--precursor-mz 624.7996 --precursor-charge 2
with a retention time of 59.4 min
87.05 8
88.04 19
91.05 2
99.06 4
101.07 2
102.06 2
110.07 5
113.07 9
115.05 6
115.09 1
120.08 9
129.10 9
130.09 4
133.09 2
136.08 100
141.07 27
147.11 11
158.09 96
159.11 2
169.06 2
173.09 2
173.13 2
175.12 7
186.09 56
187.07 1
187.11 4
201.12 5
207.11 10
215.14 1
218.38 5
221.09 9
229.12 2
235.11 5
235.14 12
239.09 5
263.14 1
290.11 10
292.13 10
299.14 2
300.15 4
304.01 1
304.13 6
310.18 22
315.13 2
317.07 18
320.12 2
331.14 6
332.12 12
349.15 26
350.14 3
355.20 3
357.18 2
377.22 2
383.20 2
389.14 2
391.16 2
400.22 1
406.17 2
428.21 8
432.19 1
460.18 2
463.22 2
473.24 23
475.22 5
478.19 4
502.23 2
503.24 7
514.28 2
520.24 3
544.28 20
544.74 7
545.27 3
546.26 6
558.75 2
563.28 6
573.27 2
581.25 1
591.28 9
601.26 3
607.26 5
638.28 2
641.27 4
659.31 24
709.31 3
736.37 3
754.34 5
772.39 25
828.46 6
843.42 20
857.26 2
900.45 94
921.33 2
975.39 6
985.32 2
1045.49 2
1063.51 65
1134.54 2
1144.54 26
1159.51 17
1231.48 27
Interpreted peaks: {"y1+ +K": 147.11, "y2+ +Y": 310.18, "y3+ +Y": 473.24, "y4+ +A": 544.28, "y5+ +D": 659.31, "y6+ +L": 772.39, "y7+ +A": 843.42, "y8+ +G": 900.45, "y9+ +Y": 1063.51, "y10+ +A": 1134.54, "b2+ +NA": 186.09, "b3+ +Y": 349.15, "b4+ +G": 406.17, "y1-H2O+": 129.10, "y1-NH3+": 130.09, "b2-NH3+": 169.06, "b3-H2O+": 331.14, "b3-NH3+": 332.12, "b4-NH3+": 389.14, "b5-NH3+": 460.18, "b6-NH3+": 573.27, "a1+": 87.05, "a2+": 158.09, "internal DA": 187.07, "internal LD-CO": 201.12, "internal AY-CO": 207.11, "internal YG": 221.09, "internal LD": 229.12, "internal AY": 235.11, "internal AYG": 292.13, "internal ALD": 300.15, "internal DAY": 350.14, "internal GALD": 357.18, "internal LDAY": 463.22, "Imm-D": 88.04, "Imm-Y": 136.08}
Match: NAYGALDAYYK, very strong
Mods: none
Elemental formula: C58H81N13O18
Mass error: +1.9 ppm
Bond coverage: 10 of 10
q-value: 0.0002
Neutral mass: 1247.585 Da

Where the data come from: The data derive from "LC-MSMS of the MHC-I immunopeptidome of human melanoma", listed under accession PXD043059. Organism(s): Homo sapiens. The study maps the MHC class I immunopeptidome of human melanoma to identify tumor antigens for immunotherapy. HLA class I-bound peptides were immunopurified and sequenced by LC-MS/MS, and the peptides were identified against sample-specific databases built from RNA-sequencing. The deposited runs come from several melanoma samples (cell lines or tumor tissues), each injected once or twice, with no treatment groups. Experimental condition: extract: MHC class I immunoprecipitated peptides. Prep note: protease digestion skipped. Instrument | orbitrap.